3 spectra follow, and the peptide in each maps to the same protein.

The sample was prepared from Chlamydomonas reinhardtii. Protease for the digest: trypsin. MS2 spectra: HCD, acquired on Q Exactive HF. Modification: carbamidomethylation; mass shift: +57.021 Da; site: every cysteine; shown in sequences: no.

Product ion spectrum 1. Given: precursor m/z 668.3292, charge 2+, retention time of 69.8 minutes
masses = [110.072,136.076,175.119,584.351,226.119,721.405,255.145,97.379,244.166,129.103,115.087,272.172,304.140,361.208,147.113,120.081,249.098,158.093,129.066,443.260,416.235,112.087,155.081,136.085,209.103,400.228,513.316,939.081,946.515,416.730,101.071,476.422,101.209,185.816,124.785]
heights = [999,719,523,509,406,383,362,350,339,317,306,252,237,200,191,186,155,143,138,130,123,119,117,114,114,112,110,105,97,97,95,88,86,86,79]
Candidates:
1) [-17.0265]-QDYPQHALQPR | 99%
Fragment assignments:
* 110.07 = immonium H
* 136.08 = immonium Y
* 175.12 = y1
* 584.35 = y5
* 226.12 = internal PQ
* 721.41 = y6
* 255.15 = y2-NH3
* 272.17 = y2
* 361.21 = y6++
* 158.09 = y1-NH3
* 112.09 = immonium R-NH3
* 209.10 = internal HA
* 400.23 = y3
* 513.32 = y4
* 946.52 = y8
* 416.73 = y7-NH3++
* 101.07 = immonium Q

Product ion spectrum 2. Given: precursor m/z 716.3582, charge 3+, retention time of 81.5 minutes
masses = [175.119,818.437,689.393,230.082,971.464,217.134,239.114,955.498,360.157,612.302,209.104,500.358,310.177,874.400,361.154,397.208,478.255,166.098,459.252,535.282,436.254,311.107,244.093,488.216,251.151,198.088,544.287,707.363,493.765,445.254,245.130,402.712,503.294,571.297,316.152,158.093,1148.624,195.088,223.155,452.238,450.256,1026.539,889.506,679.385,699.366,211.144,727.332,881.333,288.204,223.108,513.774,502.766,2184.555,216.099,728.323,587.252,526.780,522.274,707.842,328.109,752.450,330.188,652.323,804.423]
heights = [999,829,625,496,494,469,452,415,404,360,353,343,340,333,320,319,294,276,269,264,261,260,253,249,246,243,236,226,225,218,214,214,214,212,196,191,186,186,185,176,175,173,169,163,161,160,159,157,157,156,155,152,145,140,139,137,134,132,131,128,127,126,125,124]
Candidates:
1) HTGRPTGPLSTAPFDGASSYK | 99%
Fragment assignments:
* 971.46 = y9
* 239.11 = b2
* 360.16 = internal PFD
* 612.30 = y6
* 310.18 = y2
* 874.40 = y8
* 397.21 = y3
* 459.25 = b9++
* 244.09 = internal DGA
* 488.22 = internal PFDGA
* 198.09 = internal GAS-H2O
* 544.29 = b11-H2O++
* 707.36 = b7
* 493.77 = b10-H2O++
* 402.71 = b8++
* 452.24 = b4
* 450.26 = b9-H2O++
* 727.33 = y7
* 502.77 = b10++
* 216.10 = internal GAS
* 804.42 = b8

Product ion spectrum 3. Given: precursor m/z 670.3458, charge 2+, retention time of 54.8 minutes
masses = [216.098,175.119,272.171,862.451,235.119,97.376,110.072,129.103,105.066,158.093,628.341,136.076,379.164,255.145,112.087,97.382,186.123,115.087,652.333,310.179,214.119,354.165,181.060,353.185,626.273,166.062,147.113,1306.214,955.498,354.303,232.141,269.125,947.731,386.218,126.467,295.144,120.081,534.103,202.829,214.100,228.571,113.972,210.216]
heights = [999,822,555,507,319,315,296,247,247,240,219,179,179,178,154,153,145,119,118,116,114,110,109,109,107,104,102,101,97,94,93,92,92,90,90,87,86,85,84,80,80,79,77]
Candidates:
1) SQYVPHQVEPR | 99%
Fragment assignments:
* 216.10 = b2
* 175.12 = y1
* 272.17 = y2
* 862.45 = y7
* 235.12 = internal PH
* 110.07 = immonium H
* 158.09 = y1-NH3
* 628.34 = y5
* 136.08 = immonium Y
* 379.16 = b3
* 255.15 = y2-NH3
* 112.09 = immonium R-NH3

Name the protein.
Uncharacterized protein (CHLRE_14g613550v5, A0A2K3CXE3).

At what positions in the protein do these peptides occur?
HTGRPTGPLSTAPFDGASSYK (119-139), QDYPQHALQPR (140-150), SQYVPHQVEPR (173-183).

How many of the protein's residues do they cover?
15% of the protein: 43 of 288 residues.